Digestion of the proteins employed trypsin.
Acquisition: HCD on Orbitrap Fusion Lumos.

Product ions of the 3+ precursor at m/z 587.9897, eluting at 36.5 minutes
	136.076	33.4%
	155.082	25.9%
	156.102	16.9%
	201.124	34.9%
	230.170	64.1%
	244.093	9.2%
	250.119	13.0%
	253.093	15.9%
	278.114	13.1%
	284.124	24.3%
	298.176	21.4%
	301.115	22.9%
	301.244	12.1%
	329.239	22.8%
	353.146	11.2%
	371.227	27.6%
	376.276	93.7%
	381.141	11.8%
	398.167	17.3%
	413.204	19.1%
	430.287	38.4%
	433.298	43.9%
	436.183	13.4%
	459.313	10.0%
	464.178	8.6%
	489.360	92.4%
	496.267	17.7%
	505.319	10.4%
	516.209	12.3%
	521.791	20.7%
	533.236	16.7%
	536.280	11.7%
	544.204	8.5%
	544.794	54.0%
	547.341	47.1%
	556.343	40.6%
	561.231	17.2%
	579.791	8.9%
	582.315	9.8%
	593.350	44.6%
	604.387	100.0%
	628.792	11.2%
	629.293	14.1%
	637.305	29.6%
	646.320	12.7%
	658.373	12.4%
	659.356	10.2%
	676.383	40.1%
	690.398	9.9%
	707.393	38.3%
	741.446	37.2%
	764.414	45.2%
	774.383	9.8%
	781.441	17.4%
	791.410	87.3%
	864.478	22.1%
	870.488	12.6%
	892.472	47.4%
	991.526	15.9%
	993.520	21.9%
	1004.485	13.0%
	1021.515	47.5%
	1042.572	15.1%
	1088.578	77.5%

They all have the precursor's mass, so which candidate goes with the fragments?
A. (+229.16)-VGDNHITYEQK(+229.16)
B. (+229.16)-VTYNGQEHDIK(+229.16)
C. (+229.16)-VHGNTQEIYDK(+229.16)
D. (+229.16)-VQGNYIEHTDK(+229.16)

The answer is B.

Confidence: high, 99%
Assigned peaks: 136.08 (Y immonium), 230.17 (tag ion), 250.12 (YN-CO internal), 253.09 (HD internal), 278.11 (YN internal), 301.24 (a1), 329.24 (b1), 371.23 (y4^2+), 376.28 (y1), 430.29 (b2), 436.18 (TYNG internal), 489.36 (y2), 579.79 (b8^2+), 582.32 (p-NH3^3+), 593.35 (b3), 604.39 (y3), 628.79 (b9-NH3^2+), 629.29 (b9-NH3^2+ isotope), 637.31 (b9^2+), 707.39 (b4), 741.45 (y4), 764.41 (b5), 864.48 (a6), 870.49 (y5), 892.47 (b6), 993.52 (a7), 1004.49 (b7-NH3), 1021.52 (b7)